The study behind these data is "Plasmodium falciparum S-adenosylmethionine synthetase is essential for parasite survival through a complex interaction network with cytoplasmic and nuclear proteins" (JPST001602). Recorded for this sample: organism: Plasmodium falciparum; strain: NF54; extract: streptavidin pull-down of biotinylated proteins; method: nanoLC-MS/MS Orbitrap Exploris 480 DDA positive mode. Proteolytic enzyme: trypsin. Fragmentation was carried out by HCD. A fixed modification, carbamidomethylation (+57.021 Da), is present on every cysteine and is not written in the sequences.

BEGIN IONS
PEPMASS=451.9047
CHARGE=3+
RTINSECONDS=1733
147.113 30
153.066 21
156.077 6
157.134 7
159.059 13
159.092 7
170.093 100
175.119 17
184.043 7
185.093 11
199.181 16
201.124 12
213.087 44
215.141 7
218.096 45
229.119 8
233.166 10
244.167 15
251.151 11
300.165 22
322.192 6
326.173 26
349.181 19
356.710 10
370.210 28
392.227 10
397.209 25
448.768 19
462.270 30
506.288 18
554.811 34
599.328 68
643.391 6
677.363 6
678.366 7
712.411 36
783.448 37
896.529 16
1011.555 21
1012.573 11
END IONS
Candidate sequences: {"NMPDLAIHISSR": 0.99}
Modified residues: none
Chemical formula: C57H96N18O18S
Monoisotopic mass: 1352.6871 Da
Error: +3.8 ppm
Share of listed intensity explained: 67%
Neutral mass: 1352.692 Da
Stretches of unproven order: N1-M2
Peak assignments: [(599.33, "y5"), (218.10, "a2"), (213.09, "internal-PD"), (783.45, "y7"), (712.41, "y6"), (554.81, "y10²⁺"), (462.27, "y4"), (370.21, "y10³⁺"), (326.17, "internal-PDL"), (397.21, "internal-PDLA"), (300.17, "y5²⁺"), (1011.56, "y9"), (349.18, "y3"), (448.77, "y8²⁺"), (506.29, "y9²⁺"), (175.12, "y1"), (896.53, "y8"), (201.12, "internal-IS"), (185.09, "internal-PD-CO"), (251.15, "internal-IH"), (392.23, "y7²⁺"), (356.71, "y6²⁺"), (229.12, "internal-DL")]